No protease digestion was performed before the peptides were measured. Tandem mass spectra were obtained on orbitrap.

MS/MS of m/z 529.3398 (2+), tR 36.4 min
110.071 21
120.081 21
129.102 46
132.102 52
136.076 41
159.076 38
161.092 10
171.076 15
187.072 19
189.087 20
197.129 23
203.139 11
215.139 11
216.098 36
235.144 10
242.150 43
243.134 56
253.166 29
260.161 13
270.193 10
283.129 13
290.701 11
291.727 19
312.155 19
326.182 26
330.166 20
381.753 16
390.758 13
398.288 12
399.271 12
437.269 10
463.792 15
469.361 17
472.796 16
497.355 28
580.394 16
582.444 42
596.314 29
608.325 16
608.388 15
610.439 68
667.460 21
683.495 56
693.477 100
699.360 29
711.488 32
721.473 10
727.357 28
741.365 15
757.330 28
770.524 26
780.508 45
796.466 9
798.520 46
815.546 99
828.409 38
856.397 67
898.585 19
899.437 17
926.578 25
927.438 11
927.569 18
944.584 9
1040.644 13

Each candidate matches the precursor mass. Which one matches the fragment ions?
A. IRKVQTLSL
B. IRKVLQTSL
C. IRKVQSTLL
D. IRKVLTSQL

Candidate D: IRKVLTSQL. Matching the b and y ions to the spectrum gives 8 for A, 9 for B, 8 for C and 12 for D.

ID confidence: almost certain
What each peak is: 693.477: b6-H2O; 610.439: b5; 683.495: a6; 243.134: y2-NH3; 132.102: y1; 798.520: b7; 780.508: b7-H2O; 242.150: y2-H2O; 582.444: a5; 711.488: b6; 253.166: b2-NH3; 497.355: b4; 770.524: a7; 926.578: b8; 330.166: y3-NH3; 898.585: a8; 927.569: y8-NH3; 469.361: a4; 472.796: y8²⁺; 463.792: b8²⁺; 260.161: y2; 390.758: b7-H2O²⁺; 398.288: b3; 270.193: b2; 944.584: y8